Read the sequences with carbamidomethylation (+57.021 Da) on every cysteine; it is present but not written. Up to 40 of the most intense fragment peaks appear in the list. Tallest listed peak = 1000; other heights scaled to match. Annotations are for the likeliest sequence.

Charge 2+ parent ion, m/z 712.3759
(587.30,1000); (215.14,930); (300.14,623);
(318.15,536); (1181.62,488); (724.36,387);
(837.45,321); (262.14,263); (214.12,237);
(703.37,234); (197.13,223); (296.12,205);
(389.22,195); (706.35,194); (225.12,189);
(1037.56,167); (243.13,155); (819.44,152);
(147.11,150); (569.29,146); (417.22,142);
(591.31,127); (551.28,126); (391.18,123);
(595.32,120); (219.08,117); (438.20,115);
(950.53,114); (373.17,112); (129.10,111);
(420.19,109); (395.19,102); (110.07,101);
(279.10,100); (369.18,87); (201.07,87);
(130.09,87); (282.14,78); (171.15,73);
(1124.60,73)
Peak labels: {"110.07": "imm H", "129.10": "y_1-H2O", "130.09": "y_1-NH3", "147.11": "y_1", "197.13": "PV internal", "215.14": "a_2", "225.12": "b_2-H2O", "243.13": "b_2", "262.14": "y_2", "282.14": "b_3-H2O", "369.18": "b_4-H2O", "373.17": "y_3-H2O", "391.18": "y_3", "569.29": "b_6-H2O", "587.30": "b_6", "591.31": "y_11++", "703.37": "precursor-H2O++", "706.35": "y_6-H2O", "724.36": "y_6", "819.44": "b_8-H2O", "837.45": "b_8", "950.53": "y_8", "1037.56": "y_9", "1124.60": "y_10", "1181.62": "y_11"}
Leading candidate: EIGSSLLHPVEDK (confident, 99%)
Chemical formula: C62H102N16O22; Calculated monoisotopic mass: 1422.7355 Da; Precursor error: +1.3 ppm; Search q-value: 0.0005; Residues whose order the peaks leave open: E1-I2, P9-V10

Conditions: The sample analysed here came from Legionella pneumophila. Peptides were generated by digestion with trypsin. Fragmentation by HCD; spectra measured on Q Exactive.